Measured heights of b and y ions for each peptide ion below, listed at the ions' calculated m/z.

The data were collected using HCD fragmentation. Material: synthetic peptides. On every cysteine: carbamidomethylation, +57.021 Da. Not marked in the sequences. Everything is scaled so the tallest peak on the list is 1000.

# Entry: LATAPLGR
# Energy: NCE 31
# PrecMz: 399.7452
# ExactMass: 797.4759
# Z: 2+
# Mass  int  label
175.119  150  y1
185.128  360  b2
221.642  450  y4^2
232.140  60  y2
257.161  10  y5^2
286.176  90  b3
345.224  100  y3
442.277  1000  y4
513.314  330  y5
614.362  990  y6
685.399  380  y7

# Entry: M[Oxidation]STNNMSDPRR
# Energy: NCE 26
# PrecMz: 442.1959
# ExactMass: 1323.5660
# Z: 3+
# Mass  int  label
175.119  30  y1
214.640  1000  y3^2
235.075  50  b2
315.670  30  y5^2
381.190  40  y6^2
428.273  120  y3
438.211  70  y7^2
495.233  130  y8^2
545.757  260  y9^2
589.273  190  y10^2
897.308  10  b8

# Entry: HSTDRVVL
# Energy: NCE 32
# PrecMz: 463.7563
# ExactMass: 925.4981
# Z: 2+
# Mass  int  label
132.102  30  y1
225.098  210  b2
231.170  20  y2
299.141  100  b5^2
348.675  90  b6^2
398.209  200  b7^2
441.173  20  b4
486.340  110  y4
597.274  10  b5
601.367  40  y5
696.342  20  b6
702.414  350  y6
789.446  1000  y7
795.411  10  b7

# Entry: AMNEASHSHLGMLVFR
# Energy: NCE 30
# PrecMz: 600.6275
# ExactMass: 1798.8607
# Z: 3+
# Mass  int  label
175.119  190  y1
203.085  190  b2
317.128  60  b3
322.187  50  y2
421.256  40  y3
530.292  30  y9^2
534.340  50  y4
568.251  40  b11^2
598.821  50  y10^2
642.338  190  y11^2
665.380  30  y5
677.856  320  y12^2
722.402  370  y6
742.377  290  y13^2
799.399  1000  y14^2
835.486  110  y7
864.919  40  y15^2
972.545  120  y8
1059.577  160  y9

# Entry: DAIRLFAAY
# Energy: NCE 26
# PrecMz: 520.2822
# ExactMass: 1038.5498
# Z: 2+
# Mass  int  label
182.081  820  y1
187.071  40  b2
253.118  360  y2
324.155  50  y3
358.708  20  b6^2
394.227  100  b7^2
429.745  50  b8^2
456.257  40  b4
471.224  10  y4
569.341  50  b5
716.409  220  b6
740.409  80  y6
787.446  720  b7
853.493  80  y7
858.483  1000  b8

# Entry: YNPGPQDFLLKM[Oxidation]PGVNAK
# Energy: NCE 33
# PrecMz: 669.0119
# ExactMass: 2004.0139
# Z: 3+
# Mass  int  label
147.113  140  y1
218.150  60  y2
278.114  530  b2
293.171  20  y6^2
332.193  200  y3
366.689  30  y7^2
430.737  110  y8^2
432.188  20  b4
487.279  50  y9^2
488.283  50  y5
585.336  1000  y6
617.355  70  y11^2
674.868  30  y12^2
732.371  260  y7
738.898  50  y13^2
787.424  280  y14^2
815.935  310  y15^2
860.466  180  y8
864.461  610  y16^2
973.550  130  y9
1086.634  30  y10
1233.702  50  y11
1348.729  50  y12

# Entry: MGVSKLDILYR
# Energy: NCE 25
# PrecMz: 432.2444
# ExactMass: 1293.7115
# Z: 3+
# Mass  int  label
175.119  20  y1
189.069  50  b2
338.182  50  y2
451.266  90  y3
460.782  50  y7^2
504.298  210  y8^2
553.832  100  y9^2
564.350  80  y4
582.343  1000  y10^2
679.377  120  y5
731.376  20  b7
792.461  140  y6
920.556  20  y7
1007.588  40  y8

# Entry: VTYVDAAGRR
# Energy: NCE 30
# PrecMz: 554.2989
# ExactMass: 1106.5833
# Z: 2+
# Mass  int  label
175.119  600  y1
201.123  160  b2
265.662  1000  y5^2
323.175  70  y6^2
364.187  130  b3
454.241  440  y8^2
504.765  360  y9^2
530.316  300  y5
578.282  90  b5
645.343  190  y6
744.411  150  y7
907.474  150  y8
933.479  190  b9

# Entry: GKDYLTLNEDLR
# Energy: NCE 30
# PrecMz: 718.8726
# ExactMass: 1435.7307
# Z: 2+
# Mass  int  label
175.119  200  y1
186.124  290  b2
288.203  900  y2
301.151  310  b3
403.230  50  y3
464.214  370  b4
532.273  90  y4
577.298  220  b5
646.315  260  y5
678.346  120  b6
759.400  320  y6
791.430  40  b7
860.447  1000  y7
973.531  720  y8
1136.595  560  y9
1149.542  130  b10
1251.622  250  y10
1262.626  30  b11